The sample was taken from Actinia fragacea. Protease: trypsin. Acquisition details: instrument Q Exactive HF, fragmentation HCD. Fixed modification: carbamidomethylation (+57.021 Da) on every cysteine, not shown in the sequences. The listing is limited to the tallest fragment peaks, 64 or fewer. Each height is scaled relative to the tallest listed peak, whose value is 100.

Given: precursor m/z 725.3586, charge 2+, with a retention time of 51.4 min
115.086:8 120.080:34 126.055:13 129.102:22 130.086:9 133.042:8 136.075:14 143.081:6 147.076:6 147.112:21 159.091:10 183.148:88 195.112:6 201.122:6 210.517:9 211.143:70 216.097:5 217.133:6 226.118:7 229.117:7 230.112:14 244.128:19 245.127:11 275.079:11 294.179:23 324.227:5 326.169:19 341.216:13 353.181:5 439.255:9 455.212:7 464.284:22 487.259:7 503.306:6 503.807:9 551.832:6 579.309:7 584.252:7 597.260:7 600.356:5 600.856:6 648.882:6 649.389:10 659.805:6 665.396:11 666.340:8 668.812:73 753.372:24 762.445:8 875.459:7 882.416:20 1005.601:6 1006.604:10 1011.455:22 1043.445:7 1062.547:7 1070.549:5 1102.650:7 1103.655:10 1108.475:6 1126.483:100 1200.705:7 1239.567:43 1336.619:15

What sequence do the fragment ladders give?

At charge 2+, a precursor m/z of 725.3586 gives a neutral mass of 1448.703 Da.

y ions: C-terminus first, starting mass water plus a proton (19.018):
y1 147.112: +128.094 = K
y2 294.179: +147.067 = F
y4 464.284: +170.105 = possibly A + V, or G + L/I (order not shown)
y5 579.309: +115.025 = D
y6 666.340: +87.031 = S
y7 753.372: +87.032 = S
y8 882.416: +129.044 = E
y9 1011.455: +129.039 = E
y10 1126.483: +115.028 = D
y11 1239.567: +113.084 = L/I
y12 1336.619: +97.052 = P
MH+ - last y ion: 113.09 = L/I

Starting from a proton (1.007), the b series reads from the N-terminus:
b2 211.143: +210.136 = possibly L/I + P (order not shown)
b3 324.227: +113.084 = L/I
b4 439.255: +115.028 = D
b? 1043.445: +604.190 = an unassigned stretch
From the end of the b ladder to the whole peptide (MH+, less water): 388.25 = an unassigned stretch

Joining the ladders at b 1043.445 and y 464.284: 57.01 = G
Joining the ladders at b 1043.445 and y 294.179: 113.09 = L/I

With a calculated mass of 1448.703 Da, LPIDEESSDGLFK is the matched peptide. Note that the steps do not separate L from I.

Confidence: 99%
Fragment ions: Imm-F (120.080), y1-H2O (129.102), y1-NH3 (130.086), y1 (147.112), a2 (183.148), internal ID-CO (201.122), b2 (211.143), internal ID (229.117), y2 (294.179), b3 (324.227), internal PID (326.169), b4 (439.255), internal PIDE (455.212), y4 (464.284), y5 (579.309), internal PIDEE (584.252), y12-H2O²⁺ (659.805), y6 (666.340), y12²⁺ (668.812), y7 (753.372), y8 (882.416), y9 (1011.455), b10 (1043.445), y10-H2O (1108.475), y10 (1126.483), y11 (1239.567), y12 (1336.619)